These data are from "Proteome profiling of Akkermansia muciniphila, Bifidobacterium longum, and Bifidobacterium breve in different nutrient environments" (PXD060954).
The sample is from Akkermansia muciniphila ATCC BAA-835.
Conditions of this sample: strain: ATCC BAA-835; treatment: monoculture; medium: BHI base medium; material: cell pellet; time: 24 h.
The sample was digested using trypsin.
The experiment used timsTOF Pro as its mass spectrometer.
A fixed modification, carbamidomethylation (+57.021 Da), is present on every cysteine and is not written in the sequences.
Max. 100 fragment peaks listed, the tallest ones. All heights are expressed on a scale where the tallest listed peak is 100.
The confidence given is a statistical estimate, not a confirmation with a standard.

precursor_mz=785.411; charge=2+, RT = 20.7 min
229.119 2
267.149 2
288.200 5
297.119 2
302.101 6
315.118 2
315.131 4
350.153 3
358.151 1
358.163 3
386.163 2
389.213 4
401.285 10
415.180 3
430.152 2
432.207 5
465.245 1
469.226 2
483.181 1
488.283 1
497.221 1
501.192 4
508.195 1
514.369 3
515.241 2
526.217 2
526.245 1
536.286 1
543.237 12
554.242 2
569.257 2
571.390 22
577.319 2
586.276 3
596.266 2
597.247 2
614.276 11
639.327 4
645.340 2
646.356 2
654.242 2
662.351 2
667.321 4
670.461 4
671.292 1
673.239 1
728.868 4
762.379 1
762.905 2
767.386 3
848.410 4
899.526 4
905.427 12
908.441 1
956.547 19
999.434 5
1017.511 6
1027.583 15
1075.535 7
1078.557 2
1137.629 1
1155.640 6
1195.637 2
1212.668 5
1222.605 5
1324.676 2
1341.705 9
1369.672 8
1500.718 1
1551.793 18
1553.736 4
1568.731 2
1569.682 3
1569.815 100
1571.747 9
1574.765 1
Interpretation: LDEGQAGDNVGLLLR
Assignment confidence: 99%
PTMs: none; Formula: C66H112N20O24; Cleavages seen: 12 of 14; Species: Akkermansia muciniphila; Neutral mass: 1568.807 Da
Annotated peaks: 229.119 b2+; 288.200 y2+; 297.119 int(EGQ-H2O); 315.131 int(EGQ); 358.163 b3+; 386.163 int(EGQA); 401.285 y3+; 415.180 b4+; 430.152 int(DEGQ); 514.369 y4+; 515.241 a5+; 526.217 b5-NH3+; 543.237 b5+; 571.390 y5+; 586.276 a6+; 596.266 b6-H2O+; 597.247 b6-NH3+; 614.276 b6+; 662.351 y13-H2O++; 670.461 y6+; 671.292 b7+; 728.868 y14++; 899.526 y8+; 956.547 y9+; 999.434 b10+; 1027.583 y10+; 1137.629 y11-H2O+; 1155.640 y11+; 1195.637 y12-NH3+; 1212.668 y12+; 1324.676 y13-NH3+; 1341.705 y13+; 1569.815 p+